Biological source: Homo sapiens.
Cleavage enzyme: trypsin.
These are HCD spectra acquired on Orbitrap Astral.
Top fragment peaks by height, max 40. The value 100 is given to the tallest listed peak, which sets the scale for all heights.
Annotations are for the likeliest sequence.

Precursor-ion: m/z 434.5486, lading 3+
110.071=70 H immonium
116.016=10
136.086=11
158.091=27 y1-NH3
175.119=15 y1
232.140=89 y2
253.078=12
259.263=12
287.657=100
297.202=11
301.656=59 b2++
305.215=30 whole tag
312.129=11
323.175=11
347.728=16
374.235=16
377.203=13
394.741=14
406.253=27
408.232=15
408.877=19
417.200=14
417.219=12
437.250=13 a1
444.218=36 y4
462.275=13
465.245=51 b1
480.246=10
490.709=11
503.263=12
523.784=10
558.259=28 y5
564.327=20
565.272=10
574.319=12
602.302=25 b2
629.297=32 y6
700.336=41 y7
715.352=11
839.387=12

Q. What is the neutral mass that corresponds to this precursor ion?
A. From (m/z − 1.00728) × 3 we get 1300.624 Da.

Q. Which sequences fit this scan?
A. (+304.21)-C(+57.02)HAANPN(+0.98)GR [0.99]

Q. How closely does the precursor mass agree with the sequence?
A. Compared with the calculated m/z (434.5495), the error amounts to -2.1 ppm.